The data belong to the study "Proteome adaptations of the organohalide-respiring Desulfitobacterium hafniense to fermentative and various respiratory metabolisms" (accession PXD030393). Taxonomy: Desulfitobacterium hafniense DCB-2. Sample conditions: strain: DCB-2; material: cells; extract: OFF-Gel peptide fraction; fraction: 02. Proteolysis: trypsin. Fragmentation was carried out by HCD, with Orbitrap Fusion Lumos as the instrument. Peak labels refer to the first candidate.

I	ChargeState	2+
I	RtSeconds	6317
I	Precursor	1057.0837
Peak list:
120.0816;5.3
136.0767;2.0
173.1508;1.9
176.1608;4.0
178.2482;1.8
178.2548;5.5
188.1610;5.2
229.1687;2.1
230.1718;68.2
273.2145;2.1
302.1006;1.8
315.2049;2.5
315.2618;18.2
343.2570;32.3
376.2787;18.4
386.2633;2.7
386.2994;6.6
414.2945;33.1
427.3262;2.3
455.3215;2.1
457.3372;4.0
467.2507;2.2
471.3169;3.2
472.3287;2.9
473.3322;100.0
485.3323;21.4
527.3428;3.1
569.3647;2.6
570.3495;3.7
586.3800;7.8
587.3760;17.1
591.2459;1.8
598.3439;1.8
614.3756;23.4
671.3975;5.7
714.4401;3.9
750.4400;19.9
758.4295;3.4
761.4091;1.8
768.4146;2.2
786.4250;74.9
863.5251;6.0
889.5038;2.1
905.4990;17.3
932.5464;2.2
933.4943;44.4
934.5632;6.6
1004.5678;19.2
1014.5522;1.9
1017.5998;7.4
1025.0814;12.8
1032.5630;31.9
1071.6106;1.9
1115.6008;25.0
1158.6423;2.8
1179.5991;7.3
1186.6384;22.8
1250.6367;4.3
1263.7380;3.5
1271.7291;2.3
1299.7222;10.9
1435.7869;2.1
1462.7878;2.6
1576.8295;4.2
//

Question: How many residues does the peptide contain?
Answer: Length: 15 residues.

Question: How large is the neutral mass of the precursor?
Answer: 2112.153 Da [(m/z − 1.00728) × 2].

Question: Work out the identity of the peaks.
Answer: y1 +K[+229.1629] 376.2787, y2 +P 473.3322, y3 +N 587.3760, y4 +Y 750.4400, y5 +I 863.5251, y6 +A 934.5632, b1 +[+229.1629]-L 343.2570, b2 +A 414.2945, b3 +A 485.3323, b4 +E 614.3756, b5 +G 671.3975, b6 +D 786.4250, b7 +F 933.4943, b8 +V 1032.5630, b9 +M[+15.9949] 1179.5991, b10 +A 1250.6367, y2-18 455.3215, y3-18 569.3647, y3-17 570.3495, y7-64 1017.5998, y9-64 1263.7380, y11-64 1435.7869, b6-18 768.4146, b8-18 1014.5522, b9-64 1115.6008, b10-64 1186.6384, b11-64 1299.7222, b12-64 1462.7878, b13-64 1576.8295, a1 315.2618, a2 386.2994, a3 457.3372, a4 586.3800, a6 758.4295, a7 905.4990, a8 1004.5678, precursor-64^2 1025.0814, internal-EGD 302.1006, imm. F 120.0816, imm. Y 136.0767, tag ion 230.1718

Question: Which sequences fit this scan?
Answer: [+229.1629]-LAAEGDFVM[+15.9949]AIYNPK[+229.1629] (prob. 99%)

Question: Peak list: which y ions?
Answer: y1, y2, y3, y4, y5 and y6.

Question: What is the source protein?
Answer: Precorrin-3B C17-methyltransferase (Dhaf_1300, B8G238), residues 160 to 174.

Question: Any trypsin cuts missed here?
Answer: No missed sites.

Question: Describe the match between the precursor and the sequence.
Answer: That is an error of +9.3 ppm, since the calculated m/z is 1057.0738.